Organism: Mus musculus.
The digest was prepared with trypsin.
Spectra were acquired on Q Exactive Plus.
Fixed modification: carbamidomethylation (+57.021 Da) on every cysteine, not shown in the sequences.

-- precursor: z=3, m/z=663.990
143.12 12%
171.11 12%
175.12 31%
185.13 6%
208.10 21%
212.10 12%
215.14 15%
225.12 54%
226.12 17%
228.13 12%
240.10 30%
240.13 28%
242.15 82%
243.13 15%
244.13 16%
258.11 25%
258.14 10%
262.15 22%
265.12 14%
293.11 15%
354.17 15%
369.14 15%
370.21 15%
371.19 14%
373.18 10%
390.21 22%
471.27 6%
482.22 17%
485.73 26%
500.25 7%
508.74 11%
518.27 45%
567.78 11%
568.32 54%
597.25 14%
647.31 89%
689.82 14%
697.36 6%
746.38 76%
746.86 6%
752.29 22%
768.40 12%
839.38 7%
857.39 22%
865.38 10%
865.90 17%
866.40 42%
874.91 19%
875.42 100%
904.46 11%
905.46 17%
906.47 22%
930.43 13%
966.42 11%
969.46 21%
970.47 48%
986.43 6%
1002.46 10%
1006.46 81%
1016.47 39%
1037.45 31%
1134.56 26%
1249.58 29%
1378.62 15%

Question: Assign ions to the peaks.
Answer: 175.12 -> y1+, 262.15 -> y2+, 390.21 -> y3+, 518.27 -> y4+, 647.31 -> y5+, 746.38 -> y6+, 875.42 -> y7+, 1006.46 -> y8+, 1134.56 -> y9+, 567.78 -> y9++, 1249.58 -> y10+, 1378.62 -> y11+, 689.82 -> y11++, 874.91 -> y14++, 242.15 -> b2+, 370.21 -> b3+, 865.90 -> y14-H2O++, 866.40 -> y14-NH3++, 930.43 -> y15-NH3++, 225.12 -> b2-NH3+, 482.22 -> b4-NH3+, 839.38 -> b7-NH3+, 215.14 -> int EL-CO, 240.10 -> int QE-H2O, 243.13 -> int EL, 244.13 -> int DK, 258.11 -> int QE, 371.19 -> int QEL

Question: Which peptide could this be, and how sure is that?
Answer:
- LQQELEDKMEVEQQSR (99%)